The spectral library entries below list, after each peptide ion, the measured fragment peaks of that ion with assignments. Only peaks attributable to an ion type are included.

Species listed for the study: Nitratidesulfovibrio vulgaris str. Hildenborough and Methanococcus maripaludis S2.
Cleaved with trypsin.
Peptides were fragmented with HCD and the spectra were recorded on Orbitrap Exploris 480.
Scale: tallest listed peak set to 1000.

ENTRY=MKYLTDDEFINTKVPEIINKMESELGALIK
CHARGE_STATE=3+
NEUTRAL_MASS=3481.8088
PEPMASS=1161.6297
m/z | intensità | assegnazione
----- | ----- | -----
120.082 | 221 | imm. F
129.102 | 1000 | y1-H2O
136.076 | 268 | imm. Y
147.114 | 260 | y1
260.144 | 378 | b2
260.199 | 164 | y2
423.206 | 429 | b3
536.293 | 268 | b4
614.430 | 132 | y6
637.346 | 127 | b5
752.366 | 206 | b6
840.924 | 126 | b14-H2O++
849.931 | 500 | b14++
867.403 | 230 | b7
893.004 | 972 | y16++
942.528 | 166 | y17++
959.537 | 211 | y9
996.456 | 165 | b8
1019.500 | 170 | b17++
1075.239 | 322 | y28+++
1090.584 | 371 | y10
1114.141 | 130 | y20++
1143.529 | 147 | b9
1155.608 | 415 | p-H2O+++
1170.677 | 133 | y21++
1197.127 | 140 | b20++
1244.206 | 137 | y22++
1256.605 | 203 | b10
1308.716 | 247 | y23++
1332.732 | 314 | y12
1423.759 | 287 | y25++
1445.794 | 148 | y13
1474.276 | 421 | y26++
1530.829 | 186 | y27++
1612.355 | 248 | y28++
1698.866 | 196 | b14
1784.993 | 493 | y16
Reliability: fairly high

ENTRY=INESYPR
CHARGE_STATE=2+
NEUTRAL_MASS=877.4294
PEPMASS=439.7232
m/z | intensità | assegnazione
----- | ----- | -----
136.076 | 371 | imm. Y
175.119 | 83 | y1
200.140 | 43 | a2
211.108 | 79 | b2-NH3
228.135 | 151 | b2
255.145 | 104 | y2-NH3
272.172 | 146 | y2
435.233 | 144 | y3
522.268 | 394 | y4
633.305 | 62 | y5-H2O
651.311 | 583 | y5
748.329 | 249 | y6-NH3
765.358 | 1000 | y6
Reliability: high

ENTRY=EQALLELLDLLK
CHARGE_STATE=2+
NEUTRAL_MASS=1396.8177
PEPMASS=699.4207
m/z | intensità | assegnazione
----- | ----- | -----
102.055 | 213 | a1
129.103 | 339 | y1-H2O
147.113 | 172 | y1
157.134 | 173 | internal-AL-CO
185.129 | 127 | internal-AL
201.124 | 99 | internal-LD-CO
215.138 | 116 | internal-LE-CO
227.176 | 79 | internal-LL
229.118 | 106 | internal-LD
240.099 | 598 | b2-H2O
241.079 | 77 | b2-NH3
243.134 | 182 | internal-LE
258.109 | 344 | b2
311.137 | 1000 | b3-H2O
329.145 | 325 | b3
342.205 | 91 | internal-LLD
356.217 | 77 | internal-LLE
373.281 | 113 | y3
424.223 | 350 | b4-H2O
442.231 | 117 | b4
471.243 | 110 | internal-ELLD
488.307 | 176 | y4
537.303 | 79 | b5-H2O
601.394 | 113 | y5
714.481 | 282 | y6
843.526 | 545 | y7
956.608 | 701 | y8
1069.680 | 224 | y9
1140.727 | 372 | y10
Reliability: high

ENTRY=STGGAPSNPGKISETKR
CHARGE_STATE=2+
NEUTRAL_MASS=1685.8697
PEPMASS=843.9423
m/z | intensità | assegnazione
----- | ----- | -----
175.119 | 125 | y1
186.088 | 17 | internal-GGA
189.087 | 21 | b2
228.099 | 17 | b3-H2O
281.125 | 42 | internal-PSN-H2O
283.178 | 22 | internal-PGK
285.120 | 29 | b4-H2O
299.135 | 100 | internal-PSN
303.130 | 68 | b4
346.173 | 78 | a5
356.157 | 103 | b5-H2O
374.168 | 122 | b5
404.262 | 69 | y3
471.224 | 21 | b6
508.300 | 32 | y9++
533.307 | 26 | y4
558.251 | 23 | b7
565.323 | 45 | y10++
581.302 | 20 | internal-PSNPGK
608.834 | 21 | y11++
620.337 | 144 | y5
648.360 | 38 | y12-H2O++
648.852 | 103 | y12-NH3++
654.283 | 40 | b8-H2O
655.274 | 35 | b8-NH3
657.363 | 1000 | y12++
672.296 | 72 | b8
692.882 | 110 | y13++
721.392 | 80 | y14++
733.423 | 133 | y6
741.395 | 22 | y15-NH3++
749.904 | 250 | y15++
800.427 | 55 | y16++
834.939 | 196 | p-H2O++
835.434 | 235 | p-NH3++
861.521 | 32 | y7
918.538 | 60 | y8
1015.592 | 612 | y9
1067.549 | 48 | b12
1129.632 | 88 | y10
1216.665 | 77 | y11
1296.694 | 63 | y12-NH3
1313.720 | 556 | y12
1498.787 | 25 | y15
1512.770 | 60 | b16
Reliability: high